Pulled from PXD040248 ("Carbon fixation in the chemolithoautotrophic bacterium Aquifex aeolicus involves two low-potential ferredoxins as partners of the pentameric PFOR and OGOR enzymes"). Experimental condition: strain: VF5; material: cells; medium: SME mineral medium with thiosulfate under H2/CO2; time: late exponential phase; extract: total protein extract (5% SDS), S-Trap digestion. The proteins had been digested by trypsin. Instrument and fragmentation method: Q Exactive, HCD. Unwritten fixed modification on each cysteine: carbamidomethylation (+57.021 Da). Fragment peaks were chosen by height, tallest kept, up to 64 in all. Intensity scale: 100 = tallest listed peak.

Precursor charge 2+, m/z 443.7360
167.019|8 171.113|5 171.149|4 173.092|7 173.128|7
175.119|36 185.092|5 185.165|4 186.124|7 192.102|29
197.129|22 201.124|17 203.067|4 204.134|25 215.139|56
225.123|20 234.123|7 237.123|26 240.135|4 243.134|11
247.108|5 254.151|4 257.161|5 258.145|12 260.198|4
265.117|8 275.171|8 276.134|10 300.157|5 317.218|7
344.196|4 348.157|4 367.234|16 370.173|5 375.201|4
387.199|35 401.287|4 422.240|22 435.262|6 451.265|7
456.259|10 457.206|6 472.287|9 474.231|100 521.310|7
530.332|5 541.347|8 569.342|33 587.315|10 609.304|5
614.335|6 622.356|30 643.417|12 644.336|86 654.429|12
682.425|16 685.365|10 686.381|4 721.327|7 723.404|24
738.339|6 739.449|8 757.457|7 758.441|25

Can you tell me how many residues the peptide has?
8 residues.

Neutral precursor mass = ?
The neutral mass is 885.457 Da, from (m/z − 1.00728) × 2.

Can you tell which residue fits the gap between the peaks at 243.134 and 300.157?
That is a gap of 57.023, so it matches glycine (G) (residue mass 57.021).

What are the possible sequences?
{"ELGISPDR": 0.99}

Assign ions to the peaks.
{"y1": 175.119, "a2": 215.139, "b2-H2O": 225.123, "internal GIS-H2O": 240.135, "b2": 243.134, "internal GIS": 258.145, "b3": 300.157, "y3-NH3": 370.173, "y3": 387.199, "y4-NH3": 457.206, "y4": 474.231, "y5": 587.315, "y6": 644.336}

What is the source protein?
Chaperone protein ClpB (clpB, O67588), residues 200 to 207.

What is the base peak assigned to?
m/z 474.231 = y4; the last 4 residues (SPDR), charge 1+.